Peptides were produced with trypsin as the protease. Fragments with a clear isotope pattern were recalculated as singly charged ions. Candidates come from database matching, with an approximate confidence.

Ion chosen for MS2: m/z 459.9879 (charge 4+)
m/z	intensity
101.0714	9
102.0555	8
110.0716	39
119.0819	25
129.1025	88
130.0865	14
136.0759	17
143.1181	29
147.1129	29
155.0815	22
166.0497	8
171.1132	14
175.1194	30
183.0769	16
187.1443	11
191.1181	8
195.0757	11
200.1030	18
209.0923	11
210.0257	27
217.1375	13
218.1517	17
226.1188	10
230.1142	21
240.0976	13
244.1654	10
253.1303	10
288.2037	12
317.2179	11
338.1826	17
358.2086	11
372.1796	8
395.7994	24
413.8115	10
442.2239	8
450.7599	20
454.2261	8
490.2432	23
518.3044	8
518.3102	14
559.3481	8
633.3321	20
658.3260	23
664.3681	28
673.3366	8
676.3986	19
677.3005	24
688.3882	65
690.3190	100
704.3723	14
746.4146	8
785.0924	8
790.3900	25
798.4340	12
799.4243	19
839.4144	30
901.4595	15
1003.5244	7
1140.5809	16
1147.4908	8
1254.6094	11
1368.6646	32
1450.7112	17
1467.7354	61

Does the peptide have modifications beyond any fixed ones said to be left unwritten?
No, none.

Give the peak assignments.
m/z 147.1129: y1 +K
m/z 518.3044: y4 +SQR
m/z 633.3321: y5 +D
m/z 746.4146: y6 +L
m/z 1003.5244: y8 +EQ
m/z 1140.5809: y9 +H
m/z 1254.6094: y10 +N
m/z 1368.6646: y11 +N
m/z 1467.7354: y12 +V
m/z 200.1030: b2 +AQ
m/z 129.1025: y1-H2O
m/z 130.0865: y1-NH3
m/z 1450.7112: y12-NH3
m/z 183.0769: b2-NH3
m/z 253.1303: b3-H2O
m/z 101.0714: Imm-Q
m/z 102.0555: Imm-E
m/z 110.0716: Imm-H

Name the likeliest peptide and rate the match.
AQAVVNNHEQLDSQRK
ID confidence: 0.99
Other contenders: none close

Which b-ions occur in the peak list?
b2.

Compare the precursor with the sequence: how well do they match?
The calculated value is m/z 459.9882, and the resulting error is -0.7 ppm.